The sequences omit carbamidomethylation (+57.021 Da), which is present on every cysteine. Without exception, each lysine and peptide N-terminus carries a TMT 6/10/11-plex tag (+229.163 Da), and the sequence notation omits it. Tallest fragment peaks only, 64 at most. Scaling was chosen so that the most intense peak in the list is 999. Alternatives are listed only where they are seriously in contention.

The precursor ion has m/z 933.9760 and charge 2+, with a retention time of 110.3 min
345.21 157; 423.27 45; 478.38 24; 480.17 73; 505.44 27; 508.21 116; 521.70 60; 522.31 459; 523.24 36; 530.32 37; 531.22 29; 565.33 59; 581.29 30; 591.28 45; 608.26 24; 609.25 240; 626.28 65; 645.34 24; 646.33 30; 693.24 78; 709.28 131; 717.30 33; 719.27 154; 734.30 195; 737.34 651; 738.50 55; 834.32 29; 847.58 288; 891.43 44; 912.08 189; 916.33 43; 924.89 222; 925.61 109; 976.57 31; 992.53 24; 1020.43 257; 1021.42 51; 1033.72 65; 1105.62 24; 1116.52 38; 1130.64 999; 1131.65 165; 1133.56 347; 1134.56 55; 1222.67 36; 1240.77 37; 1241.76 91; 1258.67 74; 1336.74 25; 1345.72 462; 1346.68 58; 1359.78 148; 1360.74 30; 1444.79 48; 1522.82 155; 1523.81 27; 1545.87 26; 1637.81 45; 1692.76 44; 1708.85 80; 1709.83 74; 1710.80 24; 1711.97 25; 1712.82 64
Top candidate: DYTQPGELPDVTFR
P(correct): 99%
Molecular formula: C81[13C]4H128N19[15N]O27
Error: +0.6 ppm
Matched intensity: 83%
Bonds covered: 12 of 13
Source protein: Membrane-associated protein (PAPYR_1043, A0ABQ8UVC9)
Protein positions: 259-272
Fragment annotation: 345.21 = b1 | 423.27 = y3 | 508.21 = b2 | 522.31 = y4 | 523.24 = y4 isotope | 581.29 = a3 | 591.28 = b3-H2O | 609.25 = b3 | 709.28 = a4 | 717.30 = y6-NH3 | 719.27 = b4-H2O | 734.30 = y6 | 737.34 = b4 | 738.50 = b4 isotope | 834.32 = b5 | 847.58 = y7 | 891.43 = b6 | 924.89 = precursor-H2O++ | 976.57 = y8 | 992.53 = a7 | 1020.43 = b7 | 1021.42 = b7 isotope | 1033.72 = y9 | 1105.62 = a8 | 1116.52 = b8-NH3 | 1130.64 = y10 | 1131.65 = y10 isotope | 1133.56 = b8 | 1134.56 = b8 isotope | 1240.77 = y11-H2O | 1241.76 = y11-NH3 | 1258.67 = y11 | 1345.72 = b10 | 1346.68 = b10 isotope | 1359.78 = y12 | 1360.74 = y12 isotope | 1444.79 = b11 | 1522.82 = y13 | 1523.81 = y13 isotope | 1545.87 = b12 | 1692.76 = b13

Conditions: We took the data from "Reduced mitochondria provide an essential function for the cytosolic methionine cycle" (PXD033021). Sample species: Paratrimastix pyriformis. Sample conditions: material: cells; tmt channels: differential centrifugation subcellular fractions (LOPIT). The digest was prepared with trypsin. Note that the data were acquired on Orbitrap Fusion with CID fragmentation. The fragment scans are low resolution (about ±0.5 m/z).